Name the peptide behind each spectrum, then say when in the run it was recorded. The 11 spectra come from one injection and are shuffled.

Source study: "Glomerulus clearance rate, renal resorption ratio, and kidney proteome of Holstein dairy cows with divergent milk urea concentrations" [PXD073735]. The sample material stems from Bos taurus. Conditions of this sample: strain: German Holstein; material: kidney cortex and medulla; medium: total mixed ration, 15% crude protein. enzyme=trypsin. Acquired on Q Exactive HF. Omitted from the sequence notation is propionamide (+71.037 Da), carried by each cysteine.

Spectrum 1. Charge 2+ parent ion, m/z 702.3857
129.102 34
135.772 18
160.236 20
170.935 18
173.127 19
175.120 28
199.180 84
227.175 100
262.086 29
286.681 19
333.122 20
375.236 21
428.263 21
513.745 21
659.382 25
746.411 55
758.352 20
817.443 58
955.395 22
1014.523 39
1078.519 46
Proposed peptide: ILVNM(+15.99)ASGQVSIR (very strong)
Peaks accounted for:
| m/z | ion |
|---|---|
| 227.175 | b(2) |
| 199.180 | a(2) |
| 817.443 | y(8) |
| 746.411 | y(7) |
| 1078.519 | y(10) |
| 1014.523 | y(10)-64 |
| 262.086 | internal NM(+15.99) |
| 175.120 | y(1) |
| 659.382 | y(6) |
| 375.236 | y(3) |
| 333.122 | internal NM(+15.99)A |
Eluted at 42.4 min

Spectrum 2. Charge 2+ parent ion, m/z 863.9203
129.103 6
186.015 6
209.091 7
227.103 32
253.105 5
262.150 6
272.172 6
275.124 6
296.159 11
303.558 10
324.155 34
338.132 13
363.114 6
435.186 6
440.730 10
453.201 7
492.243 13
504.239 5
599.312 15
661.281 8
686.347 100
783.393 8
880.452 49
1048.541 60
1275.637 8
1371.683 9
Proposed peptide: EPEPPEPAPPSPETPR (very strong)
Peaks accounted for:
| m/z | ion |
|---|---|
| 686.347 | y(6) |
| 1048.541 | y(10) |
| 880.452 | y(8) |
| 324.155 | internal PEP |
| 227.103 | b(2) |
| 599.312 | y(5) |
| 338.132 | b(3)-18 |
| 492.243 | internal PPEPA |
| 440.730 | y(8)^2+ |
| 1371.683 | y(13) |
| 783.393 | y(7) |
| 661.281 | b(6)-18 |
| 209.091 | b(2)-18 |
| 453.201 | b(4) |
| 272.172 | y(2) |
| 435.186 | b(4)-18 |
Eluted at 37.9 min

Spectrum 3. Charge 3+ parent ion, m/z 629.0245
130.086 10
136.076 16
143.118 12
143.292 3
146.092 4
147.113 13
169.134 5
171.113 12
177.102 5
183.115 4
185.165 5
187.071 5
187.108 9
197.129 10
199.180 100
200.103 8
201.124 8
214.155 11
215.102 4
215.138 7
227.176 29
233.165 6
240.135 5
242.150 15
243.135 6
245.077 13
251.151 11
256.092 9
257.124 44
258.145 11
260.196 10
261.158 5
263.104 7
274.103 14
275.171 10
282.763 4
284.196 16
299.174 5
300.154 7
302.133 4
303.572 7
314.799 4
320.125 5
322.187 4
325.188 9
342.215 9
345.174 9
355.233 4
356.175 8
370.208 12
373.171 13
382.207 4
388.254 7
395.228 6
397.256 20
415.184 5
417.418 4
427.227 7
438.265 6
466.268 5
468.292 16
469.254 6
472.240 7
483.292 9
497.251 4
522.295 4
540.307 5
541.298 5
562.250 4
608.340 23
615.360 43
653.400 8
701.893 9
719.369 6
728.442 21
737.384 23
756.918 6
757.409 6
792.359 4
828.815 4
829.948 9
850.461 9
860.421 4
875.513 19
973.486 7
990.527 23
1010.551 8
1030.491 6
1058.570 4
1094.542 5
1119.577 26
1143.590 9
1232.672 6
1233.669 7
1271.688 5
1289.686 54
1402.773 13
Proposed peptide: LLGAQIGLEDFIFAHIK (very strong)
Peaks accounted for:
| m/z | ion |
|---|---|
| 199.180 | a(2) |
| 1289.686 | y(11) |
| 257.124 | internal GAQ |
| 615.360 | y(5) |
| 227.176 | b(2) |
| 1119.577 | y(9) |
| 728.442 | y(6) |
| 397.256 | y(3) |
| 875.513 | y(7) |
| 468.292 | y(4) |
| 284.196 | b(3) |
| 242.150 | internal QI |
| 1402.773 | y(12) |
| 147.113 | y(1) |
| 245.077 | internal ED |
| 143.118 | internal LG-28 |
| 171.113 | internal LG |
| 370.208 | internal LGAQ |
| 251.151 | internal HI |
| 214.155 | internal QI-28 |
| 260.196 | y(2) |
| 130.086 | y(1)-17 |
| 483.292 | b(5) |
| 701.893 | y(12)^2+ |
| 829.948 | y(15)^2+ |
| 653.400 | b(7) |
| 1010.551 | b(10) |
| 200.103 | internal AQ |
| 263.104 | internal DF |
| 300.154 | internal GLE |
| 215.138 | internal LE-28 |
| 1233.669 | y(10) isotope |
| 756.918 | y(13)-18^2+ |
| 243.135 | internal LE |
| 757.409 | y(13)-17^2+ |
| 1232.672 | y(10) |
| 233.165 | internal FI-28 |
| 469.254 | internal IFAH |
| 438.265 | y(7)^2+ |
| 466.268 | b(5)-17 |
| 1271.688 | y(11)-18 |
| 299.174 | internal QIG |
| 415.184 | internal GLED |
| 261.158 | internal FI |
| 355.233 | b(4) |
| 322.187 | internal AHI |
Likely interfering peptide: ASDVVLGFDELEGYLQK/3 at m/z 628.32, with b(3) 274.103, y(2) 275.171, b(4) 373.171, y(3) 388.254, b(5) 472.240, y(5) 608.340, y(6) 737.384, y(7) 850.461, y(9) 1094.542
Eluted at 81.5 min

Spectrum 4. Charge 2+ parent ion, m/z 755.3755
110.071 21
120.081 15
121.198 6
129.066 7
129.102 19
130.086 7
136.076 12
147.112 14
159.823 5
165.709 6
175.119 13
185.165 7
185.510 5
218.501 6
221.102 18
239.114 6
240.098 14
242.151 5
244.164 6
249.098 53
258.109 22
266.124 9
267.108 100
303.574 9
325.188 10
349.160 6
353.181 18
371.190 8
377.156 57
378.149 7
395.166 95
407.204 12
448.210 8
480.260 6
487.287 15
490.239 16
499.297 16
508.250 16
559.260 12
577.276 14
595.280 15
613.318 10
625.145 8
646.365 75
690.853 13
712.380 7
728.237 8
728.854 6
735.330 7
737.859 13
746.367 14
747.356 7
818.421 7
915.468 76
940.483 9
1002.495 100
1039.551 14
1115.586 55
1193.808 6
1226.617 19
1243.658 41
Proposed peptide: EHQISPGDFPNLR (very strong)
Peaks accounted for:
| m/z | ion |
|---|---|
| 1002.495 | y(9) |
| 267.108 | b(2) |
| 395.166 | b(3) |
| 915.468 | y(8) |
| 646.365 | y(5) |
| 377.156 | b(3)-18 |
| 1115.586 | y(10) |
| 249.098 | b(2)-18 |
| 110.071 | immonium H |
| 1226.617 | y(11)-17 |
| 508.250 | b(4) |
| 490.239 | b(4)-18 |
| 499.297 | y(4) |
| 595.280 | b(5) |
| 120.081 | immonium F |
| 577.276 | b(5)-18 |
| 746.367 | p-18^2+ |
| 690.853 | y(12)^2+ |
| 175.119 | y(1) |
| 325.188 | internal PNL |
| 613.318 | y(11)-18^2+ |
| 266.124 | internal HQ |
| 818.421 | y(7) |
| 239.114 | a(2) |
| 242.151 | internal QI |
Eluted at 47.8 min

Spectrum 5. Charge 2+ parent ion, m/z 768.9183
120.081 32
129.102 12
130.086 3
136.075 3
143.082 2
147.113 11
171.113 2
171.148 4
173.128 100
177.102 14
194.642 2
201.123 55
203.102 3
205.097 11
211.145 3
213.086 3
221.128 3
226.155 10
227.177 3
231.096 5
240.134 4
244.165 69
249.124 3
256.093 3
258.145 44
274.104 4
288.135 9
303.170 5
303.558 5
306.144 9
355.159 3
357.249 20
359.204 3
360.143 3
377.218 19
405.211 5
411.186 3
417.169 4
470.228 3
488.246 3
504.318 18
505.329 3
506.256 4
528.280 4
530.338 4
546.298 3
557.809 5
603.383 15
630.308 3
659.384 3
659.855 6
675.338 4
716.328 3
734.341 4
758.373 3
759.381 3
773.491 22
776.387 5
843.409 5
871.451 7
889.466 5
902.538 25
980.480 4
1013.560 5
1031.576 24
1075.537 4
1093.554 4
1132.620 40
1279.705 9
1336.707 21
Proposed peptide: SLGFTEEGIVFLPK (very strong)
Peaks accounted for:
| m/z | ion |
|---|---|
| 173.128 | a(2) |
| 244.165 | y(2) |
| 201.123 | b(2) |
| 258.145 | b(3) |
| 1132.620 | y(10) |
| 120.081 | immonium F |
| 902.538 | y(8) |
| 1031.576 | y(9) |
| 773.491 | y(7) |
| 1336.707 | y(12) |
| 357.249 | y(3) |
| 377.218 | a(4) |
| 504.318 | y(4) |
| 603.383 | y(5) |
| 177.102 | internal GF-28 |
| 129.102 | y(1)-18 |
| 147.113 | y(1) |
| 205.097 | internal GF |
| 226.155 | y(2)-18 |
| 306.144 | internal GFT |
| 288.135 | internal GFT-18 |
| 1279.705 | y(11) |
| 659.855 | y(12)-18^2+ |
| 231.096 | internal TE |
| 1013.560 | y(9)-18 |
| 557.809 | y(10)-18^2+ |
| 405.211 | b(4) |
| 240.134 | b(3)-18 |
| 506.256 | b(5) |
| 203.102 | internal TE-28 |
| 211.145 | internal LP |
| 221.128 | internal FT-28 |
| 249.124 | internal FT |
| 488.246 | b(5)-18 |
| 213.086 | internal TE-18 |
| 130.086 | y(1)-17 |
| 171.113 | internal LG |
Eluted at 80.0 min

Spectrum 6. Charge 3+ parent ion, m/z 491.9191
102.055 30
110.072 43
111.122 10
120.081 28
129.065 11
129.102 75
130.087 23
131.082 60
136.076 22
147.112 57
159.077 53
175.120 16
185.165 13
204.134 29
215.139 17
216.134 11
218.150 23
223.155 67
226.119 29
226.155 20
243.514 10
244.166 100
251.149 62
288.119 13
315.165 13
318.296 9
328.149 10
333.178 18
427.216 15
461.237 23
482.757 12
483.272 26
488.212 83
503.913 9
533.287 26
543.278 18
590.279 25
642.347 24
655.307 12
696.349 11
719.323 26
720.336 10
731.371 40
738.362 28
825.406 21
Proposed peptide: SKPTEVLEEGAEGK (very strong)
Peaks accounted for:
| m/z | ion |
|---|---|
| 129.102 | y(1)-18 |
| 147.112 | y(1) |
| 102.055 | immonium E |
| 204.134 | y(2) |
| 719.323 | y(7) |
| 590.279 | y(6) |
| 642.347 | b(6) |
| 461.237 | y(5) |
| 130.087 | y(1)-17 |
| 333.178 | y(3) |
| 543.278 | b(5) |
| 427.216 | internal PTEV |
| 315.165 | y(3)-18 |
| 216.134 | b(2) |
| 328.149 | internal PTE |
Eluted at 30.0 min

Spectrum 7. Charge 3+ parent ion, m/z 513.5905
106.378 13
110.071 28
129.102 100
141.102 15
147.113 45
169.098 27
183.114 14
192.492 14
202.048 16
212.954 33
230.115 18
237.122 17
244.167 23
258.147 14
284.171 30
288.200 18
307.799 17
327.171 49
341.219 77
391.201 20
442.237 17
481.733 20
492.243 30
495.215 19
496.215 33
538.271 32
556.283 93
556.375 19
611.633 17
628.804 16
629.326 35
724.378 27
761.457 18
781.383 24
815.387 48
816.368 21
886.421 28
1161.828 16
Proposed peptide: SRAPGSPAGEGSGSPPK (very strong)
Peaks accounted for:
| m/z | ion |
|---|---|
| 129.102 | y(1)-18 |
| 556.283 | b(6) |
| 341.219 | y(3) |
| 327.171 | b(7)^2+ |
| 815.387 | y(9) |
| 147.113 | y(1) |
| 629.326 | y(7) |
| 538.271 | b(6)-18 |
| 492.243 | y(11)^2+ |
| 886.421 | y(10) |
| 724.378 | b(8) |
| 169.098 | internal AP |
| 244.167 | y(2) |
| 391.201 | b(9)^2+ |
| 141.102 | internal AP-28 |
Eluted at 10.2 min

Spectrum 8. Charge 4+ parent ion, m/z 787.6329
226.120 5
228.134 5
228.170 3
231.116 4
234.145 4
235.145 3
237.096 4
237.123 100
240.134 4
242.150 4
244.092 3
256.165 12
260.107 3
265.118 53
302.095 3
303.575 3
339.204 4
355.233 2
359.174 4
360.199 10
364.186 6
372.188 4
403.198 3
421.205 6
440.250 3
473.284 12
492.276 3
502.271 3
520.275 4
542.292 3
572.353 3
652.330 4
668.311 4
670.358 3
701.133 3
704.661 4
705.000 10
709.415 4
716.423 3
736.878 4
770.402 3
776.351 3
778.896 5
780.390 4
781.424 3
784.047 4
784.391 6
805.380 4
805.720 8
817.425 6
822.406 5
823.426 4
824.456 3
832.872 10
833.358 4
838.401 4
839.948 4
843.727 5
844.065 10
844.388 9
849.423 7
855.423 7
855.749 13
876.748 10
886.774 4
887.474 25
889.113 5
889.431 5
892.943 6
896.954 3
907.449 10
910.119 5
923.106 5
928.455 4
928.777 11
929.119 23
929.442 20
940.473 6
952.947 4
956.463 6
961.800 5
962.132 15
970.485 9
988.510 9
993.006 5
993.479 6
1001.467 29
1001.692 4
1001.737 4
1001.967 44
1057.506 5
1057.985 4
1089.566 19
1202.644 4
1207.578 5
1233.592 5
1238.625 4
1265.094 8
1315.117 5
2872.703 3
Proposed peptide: TYVGVVDGEDEKASPQLM(+15.99)EIM(+15.99)NHVLGQR (very strong)
Peaks accounted for:
| m/z | ion |
|---|---|
| 237.123 | a(2) |
| 265.118 | b(2) |
| 929.119 | y(25)^3+ isotope |
| 962.132 | y(26)^3+ isotope |
| 473.284 | y(4) |
| 256.165 | internal VGV |
| 928.777 | y(25)^3+ |
| 844.065 | y(22)^3+ isotope |
| 876.748 | y(23)^3+ |
| 360.199 | y(3) |
| 970.485 | y(8) |
| 1265.094 | y(22)^2+ |
| 805.720 | y(21)^3+ isotope |
| 849.423 | y(14)^2+ |
| 364.186 | b(3) |
| 421.205 | b(4) |
| 892.943 | y(15)^2+ |
| 817.425 | y(14)-64^2+ |
| 1207.578 | y(21)^2+ |
| 843.727 | y(22)^3+ |
| 961.800 | y(26)^3+ |
| 928.455 | y(16)^2+ |
| 736.878 | y(12)^2+ |
| 838.401 | b(16)^2+ |
| 339.204 | internal PQL |
| 805.380 | y(21)^3+ |
| 520.275 | b(5) |
| 709.415 | y(6) |
| 542.292 | y(9)^2+ |
| 572.353 | y(5) |
| 502.271 | b(5)-18 |
| 403.198 | b(4)-18 |
| 302.095 | internal DGE |
| 355.233 | internal VGVV |
Eluted at 62.3 min

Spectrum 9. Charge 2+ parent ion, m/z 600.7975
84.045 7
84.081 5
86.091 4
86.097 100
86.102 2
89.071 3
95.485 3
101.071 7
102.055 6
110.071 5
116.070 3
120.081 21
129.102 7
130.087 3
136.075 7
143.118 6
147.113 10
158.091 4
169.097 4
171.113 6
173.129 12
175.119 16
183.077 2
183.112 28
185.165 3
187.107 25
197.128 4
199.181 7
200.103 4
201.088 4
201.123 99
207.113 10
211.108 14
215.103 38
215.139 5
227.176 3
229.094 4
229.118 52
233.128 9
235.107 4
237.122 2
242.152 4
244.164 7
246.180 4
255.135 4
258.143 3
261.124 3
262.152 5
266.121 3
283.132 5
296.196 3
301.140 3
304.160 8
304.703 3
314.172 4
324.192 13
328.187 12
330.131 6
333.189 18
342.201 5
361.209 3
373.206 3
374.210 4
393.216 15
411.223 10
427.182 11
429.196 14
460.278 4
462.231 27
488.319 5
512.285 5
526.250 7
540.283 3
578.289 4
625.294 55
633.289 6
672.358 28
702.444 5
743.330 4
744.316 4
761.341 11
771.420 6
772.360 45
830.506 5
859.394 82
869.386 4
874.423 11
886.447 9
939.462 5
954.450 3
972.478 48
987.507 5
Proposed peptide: EVLSFYEASR (very strong)
Peaks accounted for:
| m/z | ion |
|---|---|
| 86.097 | immonium L/I |
| 201.123 | a(2) |
| 859.394 | y(7) |
| 625.294 | y(5) |
| 229.118 | b(2) |
| 972.478 | y(8) |
| 772.360 | y(6) |
| 462.231 | y(4) |
| 120.081 | immonium F |
| 333.189 | y(3) |
| 175.119 | y(1) |
| 211.108 | b(2)-18 |
| 324.192 | b(3)-18 |
| 411.223 | b(4)-18 |
| 207.113 | internal SF-28 |
| 136.075 | immonium Y |
| 84.045 | immonium E-18 |
| 102.055 | a(1) |
| 262.152 | y(2) |
| 342.201 | b(3) |
| 201.088 | internal EA |
| 235.107 | internal SF |
| 158.091 | y(1)-17 |
| 183.077 | internal EA-18 |
Likely interfering peptide: VDVDVPDVDVK/2 at m/z 600.31, with y(1) 147.113, b(2) 215.103, y(2) 246.180, b(3) 314.172, y(3) 361.209, b(4) 429.196, y(4) 460.278, y(6) 672.358, y(7) 771.420, y(8) 886.447
Eluted at 52.7 min

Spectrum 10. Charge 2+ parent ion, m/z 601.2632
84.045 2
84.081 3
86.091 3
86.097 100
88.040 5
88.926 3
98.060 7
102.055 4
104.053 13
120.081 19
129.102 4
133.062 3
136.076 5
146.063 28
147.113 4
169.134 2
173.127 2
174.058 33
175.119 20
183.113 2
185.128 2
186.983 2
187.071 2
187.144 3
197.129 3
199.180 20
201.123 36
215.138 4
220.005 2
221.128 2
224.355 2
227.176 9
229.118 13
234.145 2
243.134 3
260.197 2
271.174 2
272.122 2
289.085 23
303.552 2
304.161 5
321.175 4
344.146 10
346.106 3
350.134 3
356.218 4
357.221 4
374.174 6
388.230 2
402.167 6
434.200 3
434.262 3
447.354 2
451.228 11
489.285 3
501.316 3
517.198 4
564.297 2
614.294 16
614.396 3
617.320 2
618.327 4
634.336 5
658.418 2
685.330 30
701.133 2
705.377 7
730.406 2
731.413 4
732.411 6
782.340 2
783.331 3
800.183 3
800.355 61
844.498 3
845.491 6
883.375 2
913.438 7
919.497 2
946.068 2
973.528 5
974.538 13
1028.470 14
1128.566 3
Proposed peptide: (+42.01)-MDIDAYFER (very strong)
Peaks accounted for:
| m/z | ion |
|---|---|
| 86.097 | immonium L/I |
| 800.355 | y(6) |
| 201.123 | internal DI-28 |
| 174.058 | b(1) |
| 685.330 | y(5) |
| 146.063 | a(1) |
| 289.085 | b(2) |
| 175.119 | y(1) |
| 120.081 | immonium F |
| 614.294 | y(4) |
| 1028.470 | y(8) |
| 104.053 | immonium M |
| 229.118 | internal DI |
| 451.228 | y(3) |
| 344.146 | internal DID |
| 913.438 | y(7) |
| 374.174 | a(3) |
| 402.167 | b(3) |
| 136.076 | immonium Y |
| 304.161 | y(2) |
| 88.040 | immonium D |
| 517.198 | b(4) |
| 102.055 | immonium E |
| 434.200 | y(3)-17 |
| 783.331 | y(6)-17 |
| 350.134 | internal DAY |
| 782.340 | y(6)-18 |
| 187.071 | internal DA |
| 84.045 | immonium E-18 |
Eluted at 81.5 min

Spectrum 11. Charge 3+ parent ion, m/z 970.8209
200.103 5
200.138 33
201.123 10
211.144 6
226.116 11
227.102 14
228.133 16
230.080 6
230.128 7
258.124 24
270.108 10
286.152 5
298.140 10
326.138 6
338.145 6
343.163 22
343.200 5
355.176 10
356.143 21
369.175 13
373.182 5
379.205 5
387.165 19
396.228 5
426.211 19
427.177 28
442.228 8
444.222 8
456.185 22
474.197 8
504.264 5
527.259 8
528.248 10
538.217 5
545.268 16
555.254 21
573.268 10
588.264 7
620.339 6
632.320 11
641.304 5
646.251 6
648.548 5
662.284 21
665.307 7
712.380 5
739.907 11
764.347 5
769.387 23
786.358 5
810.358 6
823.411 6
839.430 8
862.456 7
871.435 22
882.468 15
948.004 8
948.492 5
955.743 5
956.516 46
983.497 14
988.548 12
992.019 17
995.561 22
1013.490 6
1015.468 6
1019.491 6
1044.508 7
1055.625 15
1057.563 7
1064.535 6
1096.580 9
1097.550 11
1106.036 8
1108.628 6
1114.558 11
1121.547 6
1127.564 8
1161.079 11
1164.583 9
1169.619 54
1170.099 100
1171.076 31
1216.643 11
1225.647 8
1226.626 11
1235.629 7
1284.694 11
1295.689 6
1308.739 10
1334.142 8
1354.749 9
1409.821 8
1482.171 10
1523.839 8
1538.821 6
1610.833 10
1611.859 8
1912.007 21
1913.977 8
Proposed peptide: WAESVPEEAPGFSNTSLIILHQLEDK (very strong)
Peaks accounted for:
| m/z | ion |
|---|---|
| 1169.619 | y(21)^2+ |
| 956.516 | y(17)^2+ |
| 258.124 | b(2) |
| 769.387 | y(6) |
| 995.561 | y(8) |
| 456.185 | b(4)-18 |
| 356.143 | internal PEE |
| 1912.007 | y(17) |
| 555.254 | b(5)-18 |
| 387.165 | b(3) |
| 992.019 | y(18)^2+ |
| 545.268 | a(5) |
| 882.468 | y(7) |
| 1161.079 | y(21)-17^2+ |
| 632.320 | y(5) |
| 298.140 | internal EAP |
| 573.268 | b(5) |
| 1308.739 | y(11) |
| 1409.821 | y(12) |
| 948.004 | y(17)-17^2+ |
| 1523.839 | y(13) |
| 474.197 | b(4) |
| 230.128 | a(2) |
| 1108.628 | y(9) |
| 504.264 | y(4) |
| 379.205 | internal LHQ |
Eluted at 80.1 min